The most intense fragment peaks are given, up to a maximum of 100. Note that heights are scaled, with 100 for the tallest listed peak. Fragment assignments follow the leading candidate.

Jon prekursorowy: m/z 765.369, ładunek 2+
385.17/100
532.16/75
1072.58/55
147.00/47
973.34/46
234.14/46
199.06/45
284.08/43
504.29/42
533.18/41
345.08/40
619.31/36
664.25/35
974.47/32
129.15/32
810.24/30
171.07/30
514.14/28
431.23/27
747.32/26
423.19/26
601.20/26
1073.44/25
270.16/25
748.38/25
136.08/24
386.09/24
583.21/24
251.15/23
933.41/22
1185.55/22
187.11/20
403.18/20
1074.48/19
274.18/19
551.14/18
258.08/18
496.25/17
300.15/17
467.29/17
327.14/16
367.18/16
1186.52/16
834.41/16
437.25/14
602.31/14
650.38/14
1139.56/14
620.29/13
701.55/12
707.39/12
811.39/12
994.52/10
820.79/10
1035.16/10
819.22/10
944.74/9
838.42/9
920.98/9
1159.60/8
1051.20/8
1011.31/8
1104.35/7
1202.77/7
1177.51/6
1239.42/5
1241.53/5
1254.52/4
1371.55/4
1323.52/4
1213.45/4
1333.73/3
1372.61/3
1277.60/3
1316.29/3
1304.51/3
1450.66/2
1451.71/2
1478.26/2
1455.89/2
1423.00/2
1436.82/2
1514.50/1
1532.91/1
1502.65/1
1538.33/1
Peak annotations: 147.00 y1, 423.19 y3, 650.38 y5, 707.39 y6, 810.24 y7, 973.34 y8, 1072.58 y9, 1185.55 y10, 1371.55 y12, 345.08 b4, 1254.52 b12, 258.08 y2-18, 327.14 b4-18, 136.08 immonium Y, 811.39 y7+i, 974.47 y8+i, 1073.44 y9+i, 1186.52 y10+i, 1372.61 y12+i
ID: ASGEIVYCGQVFEK
Confidence in the match: 98%
Elemental formula: C68H104N16O22S; Backbone bonds with an ion: 10 of 13; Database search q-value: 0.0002; Observed mass: 1528.723 Da; Residues whose order the peaks leave open: A1-S2, G3-E4, Q10-V11

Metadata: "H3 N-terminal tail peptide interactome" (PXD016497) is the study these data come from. In terms of species, the sample is from Xenopus laevis. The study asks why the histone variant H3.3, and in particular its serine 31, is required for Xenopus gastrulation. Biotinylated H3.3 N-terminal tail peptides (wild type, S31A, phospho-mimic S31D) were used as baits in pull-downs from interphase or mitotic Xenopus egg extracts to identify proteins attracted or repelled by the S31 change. Experimental condition: material: egg extract; extract: biotinylated H3.3 N-terminal tail peptide pull-down, streptavidin beads. Protease used: trypsin. Acquisition: HCD on Orbitrap Fusion. Fragment m/z values are accurate only to about 0.5.